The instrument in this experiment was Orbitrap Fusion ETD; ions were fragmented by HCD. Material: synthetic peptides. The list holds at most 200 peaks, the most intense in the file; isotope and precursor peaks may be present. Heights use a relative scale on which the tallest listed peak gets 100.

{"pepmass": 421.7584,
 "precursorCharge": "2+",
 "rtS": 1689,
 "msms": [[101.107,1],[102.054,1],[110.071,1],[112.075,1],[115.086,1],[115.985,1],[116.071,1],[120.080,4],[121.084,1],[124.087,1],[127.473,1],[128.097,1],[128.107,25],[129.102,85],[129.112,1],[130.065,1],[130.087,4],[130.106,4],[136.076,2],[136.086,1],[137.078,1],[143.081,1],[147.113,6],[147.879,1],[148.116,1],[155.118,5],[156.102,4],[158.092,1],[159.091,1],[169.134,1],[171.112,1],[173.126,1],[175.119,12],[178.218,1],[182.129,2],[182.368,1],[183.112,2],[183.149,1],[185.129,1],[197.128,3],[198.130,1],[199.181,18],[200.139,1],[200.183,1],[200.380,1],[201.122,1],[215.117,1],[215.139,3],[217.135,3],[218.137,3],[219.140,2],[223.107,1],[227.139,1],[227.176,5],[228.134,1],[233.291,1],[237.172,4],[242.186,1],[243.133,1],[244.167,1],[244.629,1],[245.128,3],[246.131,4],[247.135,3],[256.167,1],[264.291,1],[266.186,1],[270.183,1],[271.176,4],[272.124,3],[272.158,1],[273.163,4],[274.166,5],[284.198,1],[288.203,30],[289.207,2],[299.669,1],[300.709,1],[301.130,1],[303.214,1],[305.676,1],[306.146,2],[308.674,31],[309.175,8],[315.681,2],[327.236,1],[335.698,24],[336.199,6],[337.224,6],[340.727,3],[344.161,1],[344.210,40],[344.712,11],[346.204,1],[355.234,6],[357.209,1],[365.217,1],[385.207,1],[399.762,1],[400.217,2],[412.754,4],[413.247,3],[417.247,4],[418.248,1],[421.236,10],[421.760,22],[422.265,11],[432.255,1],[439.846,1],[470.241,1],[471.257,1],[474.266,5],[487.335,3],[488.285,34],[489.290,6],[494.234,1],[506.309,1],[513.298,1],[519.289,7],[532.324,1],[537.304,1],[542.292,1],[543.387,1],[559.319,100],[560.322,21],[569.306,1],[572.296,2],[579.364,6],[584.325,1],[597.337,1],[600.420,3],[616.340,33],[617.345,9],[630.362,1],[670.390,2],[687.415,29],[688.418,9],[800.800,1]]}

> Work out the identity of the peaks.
{"175.119": "y1", "288.203": "y2", "417.247": "y3", "488.285": "y4", "559.319": "y5", "687.415": "y6", "344.210": "y6^2+", "156.102": "b1", "284.198": "b2", "355.234": "b3", "158.092": "y1-NH3", "271.176": "y2-NH3", "400.217": "y3-NH3", "471.257": "y4-NH3", "542.292": "y5-NH3", "670.390": "y6-NH3", "335.698": "y6-NH3^2+", "266.186": "b2-H2O", "337.224": "b3-H2O", "537.304": "b5-H2O", "128.107": "a1", "327.236": "a3", "412.754": "prec-H2O^2+", "413.247": "prec-NH3^2+", "421.760": "prec^2+", "115.086": "int. AA-CO", "143.081": "int. AA", "200.139": "int. KA", "215.139": "int. EI-CO", "243.133": "int. EI", "272.124": "int. AAE", "385.207": "int. AAEI", "101.107": "imm. K", "102.054": "imm. E", "129.112": "a1 M+1", "289.207": "y2 M+1", "336.199": "y6-NH3^2+ M+1", "344.712": "y6^2+ M+1", "418.248": "y3 M+1", "422.265": "prec^2+ M+1", "489.290": "y4 M+1", "560.322": "y5 M+1", "688.418": "y6 M+1"}

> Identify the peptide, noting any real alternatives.
  [Acetyl]-IKAAEIR: highly likely

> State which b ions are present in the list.
b1, b2 and b3.